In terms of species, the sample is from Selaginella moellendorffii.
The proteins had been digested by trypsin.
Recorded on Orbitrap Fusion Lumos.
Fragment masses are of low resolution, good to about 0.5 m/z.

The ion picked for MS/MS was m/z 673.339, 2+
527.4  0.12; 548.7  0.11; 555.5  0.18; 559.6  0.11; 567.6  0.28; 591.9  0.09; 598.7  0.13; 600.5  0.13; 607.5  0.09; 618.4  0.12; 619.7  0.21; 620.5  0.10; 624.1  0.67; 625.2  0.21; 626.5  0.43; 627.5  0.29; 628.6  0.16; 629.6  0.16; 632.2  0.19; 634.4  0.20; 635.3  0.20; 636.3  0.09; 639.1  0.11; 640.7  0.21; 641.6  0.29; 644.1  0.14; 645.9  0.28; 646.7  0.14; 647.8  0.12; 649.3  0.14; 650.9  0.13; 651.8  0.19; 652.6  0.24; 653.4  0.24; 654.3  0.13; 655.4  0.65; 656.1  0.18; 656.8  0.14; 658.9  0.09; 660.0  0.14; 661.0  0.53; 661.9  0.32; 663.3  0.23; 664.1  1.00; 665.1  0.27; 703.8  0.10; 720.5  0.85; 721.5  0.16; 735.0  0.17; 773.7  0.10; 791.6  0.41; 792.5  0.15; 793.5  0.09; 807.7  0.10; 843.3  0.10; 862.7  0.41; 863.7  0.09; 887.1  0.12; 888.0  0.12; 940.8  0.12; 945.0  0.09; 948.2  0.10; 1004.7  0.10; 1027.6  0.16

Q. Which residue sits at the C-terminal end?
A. R, that is, arginine.

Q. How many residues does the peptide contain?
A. 14 residues in total.

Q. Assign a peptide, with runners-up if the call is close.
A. VLEAAAAGQESSGR 0.99

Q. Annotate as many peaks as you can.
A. 527.4 is a6, 555.5 is b6, 624.1 is y13^2, 626.5 is b7, 664.1 is precursor-18^2, 720.5 is y7, 721.5 is y7+i, 791.6 is y8, 792.5 is y8+i, 862.7 is y9, 863.7 is y9+i, 940.8 is b10, 1004.7 is y11, 1027.6 is b11